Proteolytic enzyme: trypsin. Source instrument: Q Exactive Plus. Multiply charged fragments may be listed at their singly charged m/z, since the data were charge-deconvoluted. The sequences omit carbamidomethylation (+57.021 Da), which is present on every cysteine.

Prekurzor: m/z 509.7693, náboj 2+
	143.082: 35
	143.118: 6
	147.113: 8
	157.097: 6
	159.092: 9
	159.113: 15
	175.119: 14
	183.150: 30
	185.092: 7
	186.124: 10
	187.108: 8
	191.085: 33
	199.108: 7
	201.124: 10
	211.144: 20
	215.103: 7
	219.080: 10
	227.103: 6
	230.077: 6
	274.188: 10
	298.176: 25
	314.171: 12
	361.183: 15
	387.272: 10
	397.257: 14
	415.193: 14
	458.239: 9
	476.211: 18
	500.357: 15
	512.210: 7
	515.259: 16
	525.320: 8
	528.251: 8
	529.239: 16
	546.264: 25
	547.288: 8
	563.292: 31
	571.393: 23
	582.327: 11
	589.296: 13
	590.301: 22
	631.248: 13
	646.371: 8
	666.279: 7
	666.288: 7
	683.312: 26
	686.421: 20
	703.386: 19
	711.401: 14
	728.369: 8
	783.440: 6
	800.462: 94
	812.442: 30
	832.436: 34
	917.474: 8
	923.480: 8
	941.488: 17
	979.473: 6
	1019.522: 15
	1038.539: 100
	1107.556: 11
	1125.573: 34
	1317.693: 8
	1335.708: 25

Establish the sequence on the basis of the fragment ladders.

Given a precursor m/z of 509.7693 and a charge of 2+, the neutral mass equals 1017.524 Da.

Start at 19.018 (water plus a proton) and follow the y series from the C-terminus:
y1 175.119: +156.101 = R
y2 274.188: +99.069 = V
y3 387.272: +113.084 = L/I
y4 500.357: +113.085 = L/I
y5 571.393: +71.036 = A
y6 686.421: +115.028 = D
y7 800.462: +114.041 = N
Step from the last y ion to MH+: 218.07 = a mass that would fit A + M(+15.99), or M + S

These singly charged ions give only part of the sequence: <218.07>NDALLVR. Mass does not tell L from I, so L stands for either.

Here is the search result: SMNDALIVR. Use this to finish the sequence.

SM weighs 218.073, for the gap of 218.07.
Peptide mass: 1017.528 Da (calculated).

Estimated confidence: 99%
Assigned peaks: 175.119 (y1+) | 274.188 (y2+) | 387.272 (y3+) | 500.357 (y4+) | 571.393 (y5+) | 686.421 (y6+) | 800.462 (y7+) | 219.080 (b2+) | 783.440 (y7-NH3+) | 191.085 (a2+)